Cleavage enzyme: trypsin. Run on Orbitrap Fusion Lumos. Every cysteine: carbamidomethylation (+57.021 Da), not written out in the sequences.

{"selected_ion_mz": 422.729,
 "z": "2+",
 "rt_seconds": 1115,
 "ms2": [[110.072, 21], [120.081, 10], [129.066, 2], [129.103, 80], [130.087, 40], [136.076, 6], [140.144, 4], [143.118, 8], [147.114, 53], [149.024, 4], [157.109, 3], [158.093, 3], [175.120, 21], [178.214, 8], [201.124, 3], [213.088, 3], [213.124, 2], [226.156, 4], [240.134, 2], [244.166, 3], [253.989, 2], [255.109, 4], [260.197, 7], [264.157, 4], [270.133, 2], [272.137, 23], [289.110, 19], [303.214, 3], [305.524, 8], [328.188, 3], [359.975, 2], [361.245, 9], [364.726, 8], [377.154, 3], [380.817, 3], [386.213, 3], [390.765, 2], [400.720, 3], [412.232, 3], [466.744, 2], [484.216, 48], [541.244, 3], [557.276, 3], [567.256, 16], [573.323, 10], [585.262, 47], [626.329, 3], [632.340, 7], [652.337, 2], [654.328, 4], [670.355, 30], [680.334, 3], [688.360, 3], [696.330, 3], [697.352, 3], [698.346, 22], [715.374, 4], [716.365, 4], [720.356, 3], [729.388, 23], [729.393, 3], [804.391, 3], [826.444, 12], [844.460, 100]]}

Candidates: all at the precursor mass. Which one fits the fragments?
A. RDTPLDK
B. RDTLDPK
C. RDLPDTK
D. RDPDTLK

Choice D (RDPDTLK). Number of matched b and y ions: 5 for A, 6 for B, 5 for C and 9 for D.

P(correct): 99%
Fragment matches: y_1-18 129.103 | y_1-17 130.087 | y_1 147.114 | b_2-17 255.109 | y_2 260.197 | b_2 272.137 | y_3 361.245 | b_4 484.216 | b_5-18 567.256 | y_5 573.323 | b_5 585.262 | a_6 670.355 | b_6-18 680.334 | y_6 688.360 | b_6 698.346